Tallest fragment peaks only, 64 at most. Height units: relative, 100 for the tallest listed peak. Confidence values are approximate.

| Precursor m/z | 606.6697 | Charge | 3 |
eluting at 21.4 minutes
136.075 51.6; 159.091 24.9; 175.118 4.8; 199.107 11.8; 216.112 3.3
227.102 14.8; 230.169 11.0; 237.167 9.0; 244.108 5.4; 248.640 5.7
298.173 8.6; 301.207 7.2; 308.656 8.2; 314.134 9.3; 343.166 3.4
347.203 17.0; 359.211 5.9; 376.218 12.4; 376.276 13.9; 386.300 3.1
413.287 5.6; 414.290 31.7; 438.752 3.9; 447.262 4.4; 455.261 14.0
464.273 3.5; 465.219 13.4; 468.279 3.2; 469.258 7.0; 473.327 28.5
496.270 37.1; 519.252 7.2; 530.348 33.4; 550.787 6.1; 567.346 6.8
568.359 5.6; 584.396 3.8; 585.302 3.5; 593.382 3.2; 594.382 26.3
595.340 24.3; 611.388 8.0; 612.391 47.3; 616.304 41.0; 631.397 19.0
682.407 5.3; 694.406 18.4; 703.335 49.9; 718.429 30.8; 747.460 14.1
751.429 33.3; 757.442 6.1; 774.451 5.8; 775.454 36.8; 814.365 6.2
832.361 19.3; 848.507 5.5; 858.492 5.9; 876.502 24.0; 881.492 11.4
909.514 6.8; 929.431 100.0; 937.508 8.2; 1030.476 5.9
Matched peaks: 376.276 (y1), 473.327 (y2), 237.167 (y2²⁺), 530.348 (y3), 631.397 (y4), 718.429 (y5), 881.492 (y6), 359.211 (b1), 496.270 (b2), 248.640 (b2²⁺), 595.340 (b3), 298.173 (b3²⁺), 694.406 (b4), 751.429 (b5), 376.218 (b5²⁺), 937.508 (b6), 469.258 (b6²⁺), 550.787 (b7²⁺), 585.302 (b8-H2O²⁺), 468.279 (a2), 567.346 (a3), 909.514 (a6), 136.075 (imm Y), 159.091 (imm W), 230.169 (tag ion)
Possible peptides: {"(tmt)-EHVVGWYSTGPK(tmt)": 0.99}
Modifications: a TMT 6/10/11-plex tag on the N-terminus and a TMT 6/10/11-plex tag on K12 | Theoretical neutral mass: 1816.9878 Da | Bonds covered: 11 of 11 | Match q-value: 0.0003 | Measured neutral mass: 1816.987 Da | Order not shown by the fragments: none

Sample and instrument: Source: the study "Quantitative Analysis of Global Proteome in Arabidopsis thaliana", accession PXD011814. The biological source of the sample is Arabidopsis thaliana. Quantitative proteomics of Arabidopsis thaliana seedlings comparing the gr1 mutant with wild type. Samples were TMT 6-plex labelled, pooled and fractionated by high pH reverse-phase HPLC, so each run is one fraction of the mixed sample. Liquid nitrogen grinding, urea lysis, TCA precipitation, trypsin digestion, TMT 6-plex labelling, high pH RP-HPLC into 18 fractions, nanoLC-MS/MS on Q Exactive with EASY-nLC 1000. The enzyme used for digestion was trypsin. Spectra were acquired by HCD fragmentation; the instrument was Q Exactive.